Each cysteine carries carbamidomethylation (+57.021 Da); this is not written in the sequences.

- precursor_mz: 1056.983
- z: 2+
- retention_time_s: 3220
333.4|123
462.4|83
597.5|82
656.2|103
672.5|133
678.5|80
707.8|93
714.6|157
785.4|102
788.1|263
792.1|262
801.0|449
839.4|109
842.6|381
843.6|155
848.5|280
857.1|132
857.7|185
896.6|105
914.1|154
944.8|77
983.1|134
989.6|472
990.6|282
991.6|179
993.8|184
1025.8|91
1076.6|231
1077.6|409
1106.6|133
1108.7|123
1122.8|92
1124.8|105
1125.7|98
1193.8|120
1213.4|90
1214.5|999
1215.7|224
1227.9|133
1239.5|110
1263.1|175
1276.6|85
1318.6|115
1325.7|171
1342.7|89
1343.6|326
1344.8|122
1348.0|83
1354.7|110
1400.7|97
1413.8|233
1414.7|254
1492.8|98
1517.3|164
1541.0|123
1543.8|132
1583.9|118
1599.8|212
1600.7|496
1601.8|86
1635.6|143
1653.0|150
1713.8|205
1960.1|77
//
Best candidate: SSLLLGEAEHSFGYCETGR
Reliability: confident, 99%
Other candidates: -
Chemical formula: C90H137N25O32S
Neutral mass: 2111.951 Da
Order taken from the database: S1-L4, G6-E7, E9-H10, Y14-C15, T17-R19
Peak annotations: 333.4 (y3) | 462.4 (y4) | 672.5 (a7) | 785.4 (y6) | 842.6 (y7) | 843.6 (y7 iso1) | 857.1 (y15++) | 989.6 (y8) | 990.6 (y8 iso1) | 1076.6 (y9) | 1106.6 (b11-H2O) | 1124.8 (b11) | 1325.7 (y11-NH3) | 1342.7 (y11) | 1413.8 (y12) | 1414.7 (y12 iso1) | 1599.8 (y14)

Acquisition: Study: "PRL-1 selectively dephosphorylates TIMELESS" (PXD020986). The sample was taken from Drosophila melanogaster. Experimental condition: strain: S2; material: cells, immunoprecipitated gel band. The peptides come from proteins digested with trypsin. Acquisition details: instrument LTQ Orbitrap Elite, fragmentation CID. Fragment masses are of low resolution, good to about 0.5 m/z.